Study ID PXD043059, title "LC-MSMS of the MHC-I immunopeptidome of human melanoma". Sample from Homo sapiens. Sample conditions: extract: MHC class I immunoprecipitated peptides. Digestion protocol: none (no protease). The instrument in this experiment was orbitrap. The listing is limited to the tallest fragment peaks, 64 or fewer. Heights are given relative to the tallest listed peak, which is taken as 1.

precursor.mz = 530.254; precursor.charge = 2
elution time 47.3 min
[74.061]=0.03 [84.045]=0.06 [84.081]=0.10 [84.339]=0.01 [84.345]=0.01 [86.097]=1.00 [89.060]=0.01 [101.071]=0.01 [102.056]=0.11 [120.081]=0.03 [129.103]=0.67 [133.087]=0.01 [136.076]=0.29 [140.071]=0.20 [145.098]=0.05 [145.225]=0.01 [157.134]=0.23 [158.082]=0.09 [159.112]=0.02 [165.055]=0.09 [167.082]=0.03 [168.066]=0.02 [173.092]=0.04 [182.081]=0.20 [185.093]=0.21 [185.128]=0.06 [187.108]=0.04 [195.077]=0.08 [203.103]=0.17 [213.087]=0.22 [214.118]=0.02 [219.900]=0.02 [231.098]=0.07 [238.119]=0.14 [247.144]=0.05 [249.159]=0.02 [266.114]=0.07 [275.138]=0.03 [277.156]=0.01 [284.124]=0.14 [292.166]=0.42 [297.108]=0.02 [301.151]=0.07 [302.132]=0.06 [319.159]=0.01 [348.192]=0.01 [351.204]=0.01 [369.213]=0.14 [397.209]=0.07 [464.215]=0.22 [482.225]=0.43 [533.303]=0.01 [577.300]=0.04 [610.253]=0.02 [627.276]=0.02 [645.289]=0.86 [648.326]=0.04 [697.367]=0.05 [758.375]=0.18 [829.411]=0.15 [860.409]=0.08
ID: ETAIYKGDY
Confidence: 99%
Modifications: none | Calculated mass: 1058.4920 Da | Matched intensity: 71% | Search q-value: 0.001 | Protein match: Probable E3 ubiquitin-protein ligase HERC3 (HERC3, Q15034) | Location: 947-955 | Protein's organism: Homo sapiens | Neutral mass: 1058.493 Da | Order not fixed by the main ion series: E1-T2, K6-G7
Peak assignments: Imm-T 74.061, Imm-E-H2O 84.045, Imm-K-NH3 84.081, Imm-L/I 86.097, a1 102.056, Imm-Y 136.076, internal TA-CO 145.098, internal AI-CO 157.134, internal TA 173.092, y1 182.081, internal AI 185.128, a2 203.103, b2-H2O 213.087, b2 231.098, internal IY-CO 249.159, internal IY 277.156, b3-H2O 284.124, internal YK 292.166, y2 297.108, internal KGD 301.151, b3 302.132, internal AIY 348.192, b4-H2O 397.209, y4-H2O 464.215, y4 482.225, y5-H2O 627.276, y5 645.289, y6 758.375, y7 829.411, b8-H2O 860.409